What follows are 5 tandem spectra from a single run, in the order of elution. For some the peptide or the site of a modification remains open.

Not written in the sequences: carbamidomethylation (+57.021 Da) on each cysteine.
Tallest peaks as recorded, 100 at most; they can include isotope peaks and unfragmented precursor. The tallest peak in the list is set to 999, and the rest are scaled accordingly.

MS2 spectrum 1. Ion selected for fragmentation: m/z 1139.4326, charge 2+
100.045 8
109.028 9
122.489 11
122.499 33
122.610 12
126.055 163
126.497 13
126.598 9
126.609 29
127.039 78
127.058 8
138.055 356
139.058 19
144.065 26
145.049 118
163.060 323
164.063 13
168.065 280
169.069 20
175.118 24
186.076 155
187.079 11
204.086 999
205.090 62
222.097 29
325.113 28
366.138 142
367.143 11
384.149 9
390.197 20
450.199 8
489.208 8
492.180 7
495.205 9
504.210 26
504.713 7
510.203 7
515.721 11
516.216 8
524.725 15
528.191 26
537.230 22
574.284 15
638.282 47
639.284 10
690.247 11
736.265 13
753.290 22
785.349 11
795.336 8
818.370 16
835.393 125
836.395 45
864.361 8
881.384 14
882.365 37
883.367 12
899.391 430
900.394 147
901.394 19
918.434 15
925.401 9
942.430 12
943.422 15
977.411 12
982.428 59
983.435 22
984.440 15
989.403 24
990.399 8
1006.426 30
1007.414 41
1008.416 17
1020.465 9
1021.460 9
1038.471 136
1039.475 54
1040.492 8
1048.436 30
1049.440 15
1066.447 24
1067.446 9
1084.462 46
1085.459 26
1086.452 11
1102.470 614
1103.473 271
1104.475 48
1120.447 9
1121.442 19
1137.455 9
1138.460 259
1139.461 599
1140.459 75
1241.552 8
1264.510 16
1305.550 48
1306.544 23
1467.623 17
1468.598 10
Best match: N[+1378.4757]FTM[+15.9949]NEK [0.90]
Molecular formula: C89H144N12O54S
Monoisotopic mass: 2276.8612 Da
Assigned peaks:
  204.09 HexNAc oxonium
  1102.47 Y1
  899.39 Y0
  138.06 HexNAc fragment oxonium
  168.07 HexNAc-2H2O oxonium
  1103.47 Y1 iso1
  186.08 HexNAc-H2O oxonium
  900.39 Y0 iso1
  366.14 HexHexNAc oxonium
  205.09 HexNAc oxonium iso1
  1104.48 Y1 iso2
  1305.55 Y2
  638.28 y5
  144.07 HexNAc fragment oxonium
  528.19 Hex2HexNAc oxonium
  1306.54 Y2 iso1
  753.29 b6
  537.23 y4
  390.20 y3
  169.07 HexNAc-2H2O oxonium iso1
  139.06 HexNAc fragment oxonium iso1
  901.39 Y0 iso2
  574.28 y5-CH4SO
  736.27 b6-NH3
  367.14 HexHexNAc oxonium iso1
  187.08 HexNAc-H2O oxonium iso1
  785.35 y6
  639.28 y5 iso1
  510.20 int. FTM[+15.9949]N

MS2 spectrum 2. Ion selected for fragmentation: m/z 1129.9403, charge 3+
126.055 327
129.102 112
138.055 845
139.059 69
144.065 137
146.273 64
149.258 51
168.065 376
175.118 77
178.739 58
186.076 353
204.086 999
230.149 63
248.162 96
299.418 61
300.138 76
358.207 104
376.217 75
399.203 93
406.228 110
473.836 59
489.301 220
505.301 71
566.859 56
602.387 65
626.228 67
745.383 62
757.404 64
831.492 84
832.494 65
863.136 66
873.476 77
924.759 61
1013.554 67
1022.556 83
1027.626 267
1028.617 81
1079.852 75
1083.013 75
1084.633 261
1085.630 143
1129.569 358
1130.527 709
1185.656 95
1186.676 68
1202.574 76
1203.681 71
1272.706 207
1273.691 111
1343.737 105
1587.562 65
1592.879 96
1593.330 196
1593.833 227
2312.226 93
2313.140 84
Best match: unassigned

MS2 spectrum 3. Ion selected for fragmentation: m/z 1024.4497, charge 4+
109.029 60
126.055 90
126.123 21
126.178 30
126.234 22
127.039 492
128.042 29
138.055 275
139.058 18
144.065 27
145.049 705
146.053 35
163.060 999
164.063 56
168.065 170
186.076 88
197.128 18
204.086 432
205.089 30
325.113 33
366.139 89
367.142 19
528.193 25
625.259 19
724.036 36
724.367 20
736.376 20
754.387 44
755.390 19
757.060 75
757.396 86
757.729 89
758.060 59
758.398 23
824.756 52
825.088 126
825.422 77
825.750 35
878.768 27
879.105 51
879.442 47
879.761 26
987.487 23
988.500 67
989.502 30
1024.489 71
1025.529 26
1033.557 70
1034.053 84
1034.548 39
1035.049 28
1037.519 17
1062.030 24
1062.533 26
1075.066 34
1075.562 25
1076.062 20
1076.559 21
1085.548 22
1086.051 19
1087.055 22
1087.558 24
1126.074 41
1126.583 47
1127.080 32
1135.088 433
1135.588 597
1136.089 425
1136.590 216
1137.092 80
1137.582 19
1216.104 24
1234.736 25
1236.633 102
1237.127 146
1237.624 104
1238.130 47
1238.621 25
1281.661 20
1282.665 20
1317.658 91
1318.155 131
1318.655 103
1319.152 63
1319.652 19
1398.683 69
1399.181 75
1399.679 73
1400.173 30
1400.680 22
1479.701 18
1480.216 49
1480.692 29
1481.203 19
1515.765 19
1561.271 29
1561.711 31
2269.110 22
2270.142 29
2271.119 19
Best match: VPVSHSFPHPLYN[+2026.6870]MSLLK via the M+2 peak [0.90]
Molecular formula: C173H274N26O84S
Monoisotopic mass: 4091.7689 Da
Assigned peaks:
  1135.59 Y1(2+) iso1
  1135.09 Y1(2+)
  204.09 HexNAc oxonium
  1136.09 Y1(2+) iso2
  138.06 HexNAc fragment oxonium
  1136.59 Y1(2+) iso3
  168.07 HexNAc-2H2O oxonium
  1237.13 Y2(2+) iso1
  1318.16 Y3(2+) iso1
  825.09 Y2(3+) iso1
  1237.62 Y2(2+) iso2
  1318.66 Y3(2+) iso2
  1236.63 Y2(2+)
  1317.66 Y3(2+)
  757.73 Y1(3+) iso2
  366.14 HexHexNAc oxonium
  186.08 HexNAc-H2O oxonium
  757.40 Y1(3+) iso1
  1034.05 Y0(2+) iso1
  825.42 Y2(3+) iso2
  757.06 Y1(3+)
  1399.18 Y4(2+) iso1
  1399.68 Y4(2+) iso2
  1033.56 Y0(2+)
  1398.68 Y4(2+)
  988.50 b9
  1319.15 Y3(2+) iso3
  758.06 Y1(3+) iso3
  824.76 Y2(3+)
  879.11 Y3(3+) iso1
  1238.13 Y2(2+) iso3
  879.44 Y3(3+) iso2
  754.39 b7
  1034.55 Y0(2+) iso2
  825.75 Y2(3+) iso3
  989.50 b9 iso1
  1400.17 Y4(2+) iso3
  205.09 HexNAc oxonium iso1
  1035.05 Y0(2+) iso3
  144.07 HexNAc fragment oxonium
  878.77 Y3(3+)
  528.19 Hex2HexNAc oxonium
  1085.55 b10
  736.38 b7-H2O
  755.39 b7 iso1
  367.14 HexHexNAc oxonium iso1
  197.13 b2
  139.06 HexNAc fragment oxonium iso1
  1479.70 Y5(2+)

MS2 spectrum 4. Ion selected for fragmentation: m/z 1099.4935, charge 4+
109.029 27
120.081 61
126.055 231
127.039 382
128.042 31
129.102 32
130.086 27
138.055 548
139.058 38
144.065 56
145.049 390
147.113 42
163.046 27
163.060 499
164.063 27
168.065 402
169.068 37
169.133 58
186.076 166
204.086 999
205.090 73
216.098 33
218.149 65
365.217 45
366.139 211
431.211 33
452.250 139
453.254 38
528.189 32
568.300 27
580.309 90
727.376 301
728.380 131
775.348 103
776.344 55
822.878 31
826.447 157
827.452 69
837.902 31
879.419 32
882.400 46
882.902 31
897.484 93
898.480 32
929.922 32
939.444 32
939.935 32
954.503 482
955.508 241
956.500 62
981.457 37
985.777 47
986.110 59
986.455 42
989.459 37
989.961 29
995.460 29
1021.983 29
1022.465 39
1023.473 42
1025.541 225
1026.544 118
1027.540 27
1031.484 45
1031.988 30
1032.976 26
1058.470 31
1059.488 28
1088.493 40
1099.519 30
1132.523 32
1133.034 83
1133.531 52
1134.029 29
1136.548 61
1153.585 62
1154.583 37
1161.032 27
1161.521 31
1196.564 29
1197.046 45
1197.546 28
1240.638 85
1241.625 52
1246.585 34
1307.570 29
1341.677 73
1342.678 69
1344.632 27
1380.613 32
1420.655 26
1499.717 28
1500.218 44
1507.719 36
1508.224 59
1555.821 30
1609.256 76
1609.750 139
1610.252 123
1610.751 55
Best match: GHHVSQEPWN[+1378.4757]SSITLTSQAGAVFQSFAK via the M+2 peak [0.90]
Molecular formula: C186H286N40O82
Monoisotopic mass: 4391.9439 Da
Assigned peaks:
  204.09 HexNAc oxonium
  138.06 HexNAc fragment oxonium
  954.50 y9
  168.07 HexNAc-2H2O oxonium
  727.38 y6
  955.51 y9 iso1
  1025.54 y10
  366.14 HexHexNAc oxonium
  186.08 HexNAc-H2O oxonium
  826.45 y7
  452.25 y4
  1609.75 Y1(2+) iso1
  728.38 y6 iso1
  1610.25 Y1(2+) iso2
  1026.54 y10 iso1
  775.35 b7
  897.48 y8
  580.31 y5
  1240.64 y12
  1609.26 Y1(2+)
  205.09 HexNAc oxonium iso1
  1341.68 y13
  827.45 y7 iso1
  1342.68 y13 iso1
  218.15 y2
  1153.59 y11
  120.08 imm. F
  1508.22 Y0(2+) iso1
  144.07 HexNAc fragment oxonium
  1610.75 Y1(2+) iso3
  365.22 y3
  147.11 y1
  1022.47 b19-NH3(2+)
  453.25 y4 iso1
  139.06 HexNAc fragment oxonium iso1
  169.07 HexNAc-2H2O oxonium iso1
  1154.58 y11 iso1
  1507.72 Y0(2+)
  431.21 b4
  216.10 int. SQ
  879.42 b16-NH3(2+)
  898.48 y8 iso1
  129.10 y1-H2O
  528.19 Hex2HexNAc oxonium
  1058.47 b9
  1555.82 y15
  1021.98 b19-H2O(2+)
  995.46 b18(2+)
  1059.49 b20(2+)
  1027.54 y10 iso2
  130.09 y1-NH3
  568.30 y11-H2O(2+)

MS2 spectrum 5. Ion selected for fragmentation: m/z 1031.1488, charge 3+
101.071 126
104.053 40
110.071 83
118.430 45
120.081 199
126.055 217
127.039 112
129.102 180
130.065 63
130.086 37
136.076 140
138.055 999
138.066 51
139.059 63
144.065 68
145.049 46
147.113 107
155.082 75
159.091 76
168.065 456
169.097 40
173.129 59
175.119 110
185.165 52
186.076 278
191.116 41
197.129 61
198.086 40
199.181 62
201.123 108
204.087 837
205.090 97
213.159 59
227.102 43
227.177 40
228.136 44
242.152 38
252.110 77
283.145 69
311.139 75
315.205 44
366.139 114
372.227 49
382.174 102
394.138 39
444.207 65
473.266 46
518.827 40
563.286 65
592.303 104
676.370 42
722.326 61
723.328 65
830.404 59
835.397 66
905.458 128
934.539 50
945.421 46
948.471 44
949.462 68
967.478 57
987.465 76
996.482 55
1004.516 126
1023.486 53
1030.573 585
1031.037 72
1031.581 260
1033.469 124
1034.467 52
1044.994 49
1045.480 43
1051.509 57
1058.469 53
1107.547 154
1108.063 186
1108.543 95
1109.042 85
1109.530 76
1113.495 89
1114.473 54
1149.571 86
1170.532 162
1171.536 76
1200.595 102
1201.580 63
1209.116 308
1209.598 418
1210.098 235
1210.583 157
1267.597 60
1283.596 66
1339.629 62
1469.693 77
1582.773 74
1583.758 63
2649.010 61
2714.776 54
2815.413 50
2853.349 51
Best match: LSQDFMILWLHGENGTGPAK plus an N-glycan near 876 Da; its composition is open, taking the precursor as the M+1 isotope peak [0.90]
Assigned peaks:
  138.06 HexNAc fragment oxonium
  204.09 HexNAc oxonium
  168.07 HexNAc-2H2O oxonium
  1209.12 Y1(2+)
  186.08 HexNAc-H2O oxonium
  120.08 imm. F
  129.10 y1-H2O
  1107.55 Y0(2+)
  101.07 imm. Q
  366.14 HexHexNAc oxonium
  201.12 b2
  147.11 y1
  205.09 HexNAc oxonium iso1
  110.07 imm. H
  159.09 imm. W
  155.08 int. GP
  144.07 HexNAc fragment oxonium
  949.46 y10-H2O
  835.40 b7
  444.21 b4
  139.06 HexNAc fragment oxonium iso1
  199.18 int. IL-CO
  722.33 b6
  173.13 a2
  830.40 y9
  967.48 y10
  372.23 y4
  473.27 y5
  948.47 b8
  228.14 y5-H2O(2+)
  315.21 y3
  104.05 imm. M
  169.10 int. PA
  227.18 int. IL
  130.09 y1-NH3

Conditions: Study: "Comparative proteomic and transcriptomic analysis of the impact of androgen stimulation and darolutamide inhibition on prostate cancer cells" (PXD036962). The origin of the sample is Homo sapiens. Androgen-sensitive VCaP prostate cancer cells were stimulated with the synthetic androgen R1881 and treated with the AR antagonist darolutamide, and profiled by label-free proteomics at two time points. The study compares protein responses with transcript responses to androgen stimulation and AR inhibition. Sample details: strain: VCaP; material: prostate cancer cell line. Digestion was done with trypsin. Fragmentation was carried out by HCD, with Q Exactive Plus as the instrument.